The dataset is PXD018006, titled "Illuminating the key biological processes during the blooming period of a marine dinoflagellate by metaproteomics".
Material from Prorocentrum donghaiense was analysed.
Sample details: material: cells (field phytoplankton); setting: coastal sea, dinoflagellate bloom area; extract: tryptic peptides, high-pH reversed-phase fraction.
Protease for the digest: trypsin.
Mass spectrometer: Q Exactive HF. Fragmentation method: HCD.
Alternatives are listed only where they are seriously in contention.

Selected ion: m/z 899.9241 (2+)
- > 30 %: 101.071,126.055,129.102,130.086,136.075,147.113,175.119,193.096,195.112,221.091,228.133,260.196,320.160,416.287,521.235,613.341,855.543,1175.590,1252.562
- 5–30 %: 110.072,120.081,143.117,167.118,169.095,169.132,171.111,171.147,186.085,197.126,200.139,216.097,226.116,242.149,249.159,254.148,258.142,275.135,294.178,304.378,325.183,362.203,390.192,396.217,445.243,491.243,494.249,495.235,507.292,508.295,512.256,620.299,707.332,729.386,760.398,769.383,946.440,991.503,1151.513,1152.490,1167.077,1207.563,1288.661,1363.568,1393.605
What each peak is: y1 = 147.113 | y3 = 390.192 | y4 = 521.235 | y5 = 620.299 | y6 = 707.332 | y10 = 1151.513 | y11 = 1252.562 | b2 = 221.091 | b3 = 320.160 | y1-H2O = 129.102 | y1-NH3 = 130.086 | y2-H2O = 258.142 | y12-NH3 = 1363.568 | b9-H2O = 946.440 | a2 = 193.096 | int YVV = 362.203 | immonium Q = 101.071 | immonium Y = 136.075
Best match: GYVVQTGMQQSVMNEK
Match probability: 0.99
Alternative assignments: none in contention
Modified residues: none
Formula: C75H123N21O26S2
Bond coverage: 9 of 15
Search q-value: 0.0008
Neutral mass: 1797.834 Da